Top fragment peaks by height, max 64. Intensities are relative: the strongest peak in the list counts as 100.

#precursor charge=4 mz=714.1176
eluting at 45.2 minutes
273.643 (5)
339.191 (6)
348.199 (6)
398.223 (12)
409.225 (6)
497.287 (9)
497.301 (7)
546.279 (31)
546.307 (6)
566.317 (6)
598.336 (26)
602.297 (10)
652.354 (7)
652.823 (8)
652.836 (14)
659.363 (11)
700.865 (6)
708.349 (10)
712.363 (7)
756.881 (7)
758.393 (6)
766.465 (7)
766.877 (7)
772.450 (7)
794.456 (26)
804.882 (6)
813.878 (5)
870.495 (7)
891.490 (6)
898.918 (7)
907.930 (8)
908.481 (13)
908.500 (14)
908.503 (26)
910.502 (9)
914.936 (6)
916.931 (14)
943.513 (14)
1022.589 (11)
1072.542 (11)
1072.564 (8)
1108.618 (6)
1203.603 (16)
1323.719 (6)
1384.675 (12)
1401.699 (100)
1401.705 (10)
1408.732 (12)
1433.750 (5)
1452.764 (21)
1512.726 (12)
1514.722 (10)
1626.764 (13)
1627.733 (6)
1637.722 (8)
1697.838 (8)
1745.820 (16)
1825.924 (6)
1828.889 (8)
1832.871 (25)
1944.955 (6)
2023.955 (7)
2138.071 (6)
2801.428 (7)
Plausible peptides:
1) FIHVTPVNLSTNQ(+0.98)PTMQ(+0.98)GNIIHAYR (uncertain, 55%)
2) FIHVTPVNLSTN(+0.98)QPTMQ(+0.98)GNIIHAYR (outside chance, 20%)
3) FIHVTPVNLSTNQPTMQ(+0.98)GNIIHAYR selected as M+1 (outside chance, 20%)
Source protein: T9SS C-terminal target domain-containing protein (D1632_03715, A0A3M7LG42); Protein positions: 67-91
Fragment ions (top candidate):
| m/z | ion |
|---|---|
| 409.225 | y3 +AYR |
| 546.279 | y4 +H |
| 273.643 | y4(2+) |
| 659.363 | y5 +I |
| 772.450 | y6 +I |
| 943.513 | y8 +GN |
| 1072.564 | y9 +Q(+0.98) |
| 1203.603 | y10 +M |
| 602.297 | y10(2+) |
| 652.823 | y11(2+) +T |
| 1401.699 | y12 +P |
| 1745.820 | y15 +TNQ(+0.98) |
| 1832.871 | y16 +S |
| 916.931 | y16(2+) |
| 398.223 | b3 +FIH |
| 497.287 | b4 +V |
| 598.336 | b5 +T |
| 348.199 | b6(2+) +P |
| 794.456 | b7 +V |
| 908.500 | b8 +N |
| 1108.618 | b10 +LS |
| 1323.719 | b12 +TN |
| 1452.764 | b13 +Q(+0.98) |
| 1384.675 | y12-NH3 |
| 1512.726 | y13-H2O |
| 756.881 | y13-H2O(2+) |
| 1626.764 | y14-H2O |
| 1627.733 | y14-NH3 |
| 813.878 | y14-H2O(2+) |
| 907.930 | y16-H2O(2+) |
| 339.191 | b6-H2O(2+) |
| 891.490 | b8-NH3 |
| 546.307 | b10-NH3(2+) |
| 766.877 | b14-NH3(2+) |
| 766.465 | a7 |

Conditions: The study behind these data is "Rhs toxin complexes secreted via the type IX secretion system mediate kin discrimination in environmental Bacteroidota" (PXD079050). The origin of the sample is Chryseobacterium nematophagum. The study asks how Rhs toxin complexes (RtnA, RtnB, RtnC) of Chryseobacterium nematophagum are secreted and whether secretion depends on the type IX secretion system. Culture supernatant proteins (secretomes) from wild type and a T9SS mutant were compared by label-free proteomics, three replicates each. Sample conditions: material: culture supernatant (secreted proteins); genotype: wild type; time: overnight culture; extract: TCA precipitation. Digestion: trypsin. Which instrument? timsTOF HT.